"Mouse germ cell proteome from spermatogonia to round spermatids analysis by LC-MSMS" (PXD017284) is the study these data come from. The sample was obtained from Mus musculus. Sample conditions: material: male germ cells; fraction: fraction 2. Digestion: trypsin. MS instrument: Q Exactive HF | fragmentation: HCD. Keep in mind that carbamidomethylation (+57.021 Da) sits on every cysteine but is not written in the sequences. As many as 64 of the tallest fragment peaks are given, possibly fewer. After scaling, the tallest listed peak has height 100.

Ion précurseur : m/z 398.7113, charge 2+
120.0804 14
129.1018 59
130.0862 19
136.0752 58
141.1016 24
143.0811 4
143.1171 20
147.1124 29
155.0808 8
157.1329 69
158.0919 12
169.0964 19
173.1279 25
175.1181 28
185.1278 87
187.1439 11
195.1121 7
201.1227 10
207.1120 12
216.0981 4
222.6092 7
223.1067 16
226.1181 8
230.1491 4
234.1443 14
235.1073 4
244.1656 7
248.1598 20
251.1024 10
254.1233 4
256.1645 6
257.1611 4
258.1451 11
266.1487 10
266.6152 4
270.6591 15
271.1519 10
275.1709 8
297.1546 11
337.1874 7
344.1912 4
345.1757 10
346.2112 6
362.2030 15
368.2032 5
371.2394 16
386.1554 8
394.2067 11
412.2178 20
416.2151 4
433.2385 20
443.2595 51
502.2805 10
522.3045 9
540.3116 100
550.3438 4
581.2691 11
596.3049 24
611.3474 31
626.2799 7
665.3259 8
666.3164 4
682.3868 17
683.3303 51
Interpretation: ISYANTK, 0.90
Modified residues: none
Precursor mass error: -5.8 ppm
Precursor neutral mass: 795.408 Da
Ions assigned: 129.10 -> y1-H2O | 130.09 -> y1-NH3 | 136.08 -> imm. Y | 147.11 -> y1 | 173.13 -> a2 | 201.12 -> b2 | 230.15 -> y2-H2O | 248.16 -> y2 | 344.19 -> y3-H2O | 345.18 -> y3-NH3 | 362.20 -> y3 | 416.22 -> y4-NH3 | 433.24 -> y4 | 596.30 -> y5 | 665.33 -> y6-H2O | 683.33 -> y6